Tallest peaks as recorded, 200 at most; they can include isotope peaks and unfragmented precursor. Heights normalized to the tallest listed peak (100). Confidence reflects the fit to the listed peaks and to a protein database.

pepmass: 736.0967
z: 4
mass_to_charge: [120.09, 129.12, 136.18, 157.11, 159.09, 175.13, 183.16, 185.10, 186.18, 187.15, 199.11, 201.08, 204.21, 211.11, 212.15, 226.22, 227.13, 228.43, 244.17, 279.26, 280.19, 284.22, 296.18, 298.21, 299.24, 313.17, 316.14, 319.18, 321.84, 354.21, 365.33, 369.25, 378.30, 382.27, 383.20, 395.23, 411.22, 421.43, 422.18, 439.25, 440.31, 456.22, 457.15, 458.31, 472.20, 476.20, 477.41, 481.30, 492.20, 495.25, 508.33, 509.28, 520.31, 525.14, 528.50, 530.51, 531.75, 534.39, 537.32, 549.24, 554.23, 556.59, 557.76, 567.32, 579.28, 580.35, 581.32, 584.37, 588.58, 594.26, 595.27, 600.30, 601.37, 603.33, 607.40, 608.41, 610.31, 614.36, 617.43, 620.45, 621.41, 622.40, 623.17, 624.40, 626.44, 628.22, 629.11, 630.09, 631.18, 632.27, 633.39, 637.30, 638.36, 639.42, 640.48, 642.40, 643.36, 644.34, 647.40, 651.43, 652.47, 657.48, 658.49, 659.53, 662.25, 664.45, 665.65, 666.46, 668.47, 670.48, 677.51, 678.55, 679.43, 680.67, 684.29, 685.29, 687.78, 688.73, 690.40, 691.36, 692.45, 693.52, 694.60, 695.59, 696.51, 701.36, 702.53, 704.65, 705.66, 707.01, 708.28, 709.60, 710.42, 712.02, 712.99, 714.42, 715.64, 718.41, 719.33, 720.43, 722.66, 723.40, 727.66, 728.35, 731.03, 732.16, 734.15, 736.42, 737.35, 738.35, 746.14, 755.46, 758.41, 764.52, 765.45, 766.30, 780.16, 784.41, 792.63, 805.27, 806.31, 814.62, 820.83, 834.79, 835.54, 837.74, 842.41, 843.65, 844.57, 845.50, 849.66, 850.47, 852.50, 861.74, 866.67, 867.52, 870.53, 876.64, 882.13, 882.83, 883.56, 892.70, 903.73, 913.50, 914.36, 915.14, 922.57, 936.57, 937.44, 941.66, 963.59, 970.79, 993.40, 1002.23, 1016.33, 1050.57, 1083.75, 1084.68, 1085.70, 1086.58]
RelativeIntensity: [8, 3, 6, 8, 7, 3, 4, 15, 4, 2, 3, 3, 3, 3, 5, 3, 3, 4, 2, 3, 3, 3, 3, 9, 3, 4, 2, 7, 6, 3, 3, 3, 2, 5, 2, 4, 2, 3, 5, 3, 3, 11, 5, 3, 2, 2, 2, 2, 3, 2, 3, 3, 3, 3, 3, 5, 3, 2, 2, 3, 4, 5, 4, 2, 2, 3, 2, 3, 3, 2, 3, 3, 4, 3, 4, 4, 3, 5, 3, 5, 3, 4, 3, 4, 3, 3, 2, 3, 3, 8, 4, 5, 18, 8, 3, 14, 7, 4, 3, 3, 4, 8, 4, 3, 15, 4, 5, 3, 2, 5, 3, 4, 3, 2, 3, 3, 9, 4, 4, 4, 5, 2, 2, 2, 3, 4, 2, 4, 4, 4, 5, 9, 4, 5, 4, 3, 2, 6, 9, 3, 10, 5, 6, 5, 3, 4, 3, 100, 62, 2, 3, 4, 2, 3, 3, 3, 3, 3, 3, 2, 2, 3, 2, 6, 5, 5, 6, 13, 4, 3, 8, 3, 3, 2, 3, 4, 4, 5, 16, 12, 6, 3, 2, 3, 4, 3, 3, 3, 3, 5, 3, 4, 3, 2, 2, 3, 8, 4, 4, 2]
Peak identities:
  175.13 y1
  319.18 y3
  456.22 y4
  642.40 y5
  321.84 y5²⁺
  755.46 y6
  842.41 y7
  913.50 y8
  709.60 y12²⁺
  722.66 y19³⁺
  882.13 y23³⁺
  185.10 b2
  298.21 b3
  395.23 b4
  509.28 b5
  610.31 b6
  1050.57 b19²⁺
  280.19 b3-H2O
  657.48 b13-H3PO4²⁺
  157.11 a2 or y1-H2O
  120.09 Imm-F
  159.09 Imm-W
  643.36 y5 isotope
Call: SPLPNTS[Phospho]PQGTNHLIEDFASLWHSGR
Confidence: 0.85
Not ruled out: SPLPNT[Phospho]SPQGTNHLIEDFASLWHSGR, probability 0.10
The peaks do not settle the modification site.
Precursor error: +0.7 ppm
Intensity explained: 17%
Bonds covered: 14 of 25
Protein match: Protein prune homolog 2 (PRUNE2, Q8WUY3)
Location: 748-773
Taxon: Homo sapiens
Measured neutral mass: 2940.358 Da
Residues the ladder does not order: S1-P2, P8-L14, I15-F18, S24-G25

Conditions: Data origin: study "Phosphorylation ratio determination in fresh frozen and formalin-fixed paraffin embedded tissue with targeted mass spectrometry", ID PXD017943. The sample under study is from Homo sapiens. Instrument = Orbitrap Fusion Lumos. Expect fragment mass errors of up to 0.5 m/z.